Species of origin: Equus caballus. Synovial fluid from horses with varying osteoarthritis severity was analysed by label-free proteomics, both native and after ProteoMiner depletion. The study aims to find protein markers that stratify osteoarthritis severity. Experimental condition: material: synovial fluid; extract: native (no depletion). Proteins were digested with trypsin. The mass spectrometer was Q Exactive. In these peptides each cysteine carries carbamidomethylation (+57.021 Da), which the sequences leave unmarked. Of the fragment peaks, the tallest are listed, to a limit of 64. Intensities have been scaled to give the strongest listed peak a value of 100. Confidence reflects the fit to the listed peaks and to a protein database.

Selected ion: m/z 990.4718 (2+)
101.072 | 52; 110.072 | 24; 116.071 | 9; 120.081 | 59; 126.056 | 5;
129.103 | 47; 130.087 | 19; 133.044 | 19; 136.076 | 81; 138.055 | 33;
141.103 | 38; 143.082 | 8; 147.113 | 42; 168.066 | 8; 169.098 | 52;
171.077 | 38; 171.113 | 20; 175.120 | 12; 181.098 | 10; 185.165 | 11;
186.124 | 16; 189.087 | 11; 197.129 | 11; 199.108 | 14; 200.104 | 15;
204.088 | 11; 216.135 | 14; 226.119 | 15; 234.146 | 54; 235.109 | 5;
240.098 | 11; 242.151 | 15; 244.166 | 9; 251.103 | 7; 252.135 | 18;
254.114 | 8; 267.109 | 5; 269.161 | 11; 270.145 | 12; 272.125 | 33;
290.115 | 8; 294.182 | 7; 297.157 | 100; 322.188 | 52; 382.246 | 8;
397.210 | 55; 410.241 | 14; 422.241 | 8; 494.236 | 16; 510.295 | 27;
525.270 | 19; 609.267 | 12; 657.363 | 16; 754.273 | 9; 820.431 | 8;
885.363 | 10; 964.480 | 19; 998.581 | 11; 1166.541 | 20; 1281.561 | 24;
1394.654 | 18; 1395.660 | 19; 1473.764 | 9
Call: STTPAQLDSDGSYFLYSK
Estimated confidence: 99%
Elemental formula: C88H130N20O32
Calculated mass: 1978.9160 Da
Precursor error: +6.6 ppm
Explained intensity: 60%
Bond coverage: 11 of 17
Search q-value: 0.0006
Peptide ends: one end was not made by the enzyme
Order not shown by the fragments: S1-T2, T3-Q6, S9-D10, G11-S12
Ion assignments:
101.072 | 52 [immonium Q]; 110.072 | 24 [unknown]; 116.071 | 9 [unknown]; 120.081 | 59 [immonium F]; 126.056 | 5 [unknown];
129.103 | 47 [y1-H2O]; 130.087 | 19 [y1-NH3]; 133.044 | 19 [unknown]; 136.076 | 81 [immonium Y]; 138.055 | 33 [unknown];
141.103 | 38 [unknown]; 143.082 | 8 [unknown]; 147.113 | 42 [y1]; 168.066 | 8 [unknown]; 169.098 | 52 [unknown];
171.077 | 38 [b2-H2O]; 171.113 | 20 [unknown]; 175.120 | 12 [unknown]; 181.098 | 10 [unknown]; 185.165 | 11 [unknown];
186.124 | 16 [unknown]; 189.087 | 11 [b2]; 197.129 | 11 [unknown]; 199.108 | 14 [unknown]; 200.104 | 15 [unknown];
204.088 | 11 [unknown]; 216.135 | 14 [y2-H2O]; 226.119 | 15 [unknown]; 234.146 | 54 [y2]; 235.109 | 5 [unknown];
240.098 | 11 [unknown]; 242.151 | 15 [unknown]; 244.166 | 9 [unknown]; 251.103 | 7 [unknown]; 252.135 | 18 [TPA-H2O internal];
254.114 | 8 [unknown]; 267.109 | 5 [unknown]; 269.161 | 11 [unknown]; 270.145 | 12 [TPA internal]; 272.125 | 33 [b3-H2O];
290.115 | 8 [unknown]; 294.182 | 7 [unknown]; 297.157 | 100 [PAQ internal]; 322.188 | 52 [unknown]; 382.246 | 8 [unknown];
397.210 | 55 [y3]; 410.241 | 14 [PAQL internal]; 422.241 | 8 [unknown]; 494.236 | 16 [unknown]; 510.295 | 27 [y4];
525.270 | 19 [PAQLD internal]; 609.267 | 12 [unknown]; 657.363 | 16 [y5]; 754.273 | 9 [unknown]; 820.431 | 8 [y6];
885.363 | 10 [unknown]; 964.480 | 19 [y8]; 998.581 | 11 [unknown]; 1166.541 | 20 [y10]; 1281.561 | 24 [y11];
1394.654 | 18 [y12]; 1395.660 | 19 [y12 isotope]; 1473.764 | 9 [unknown]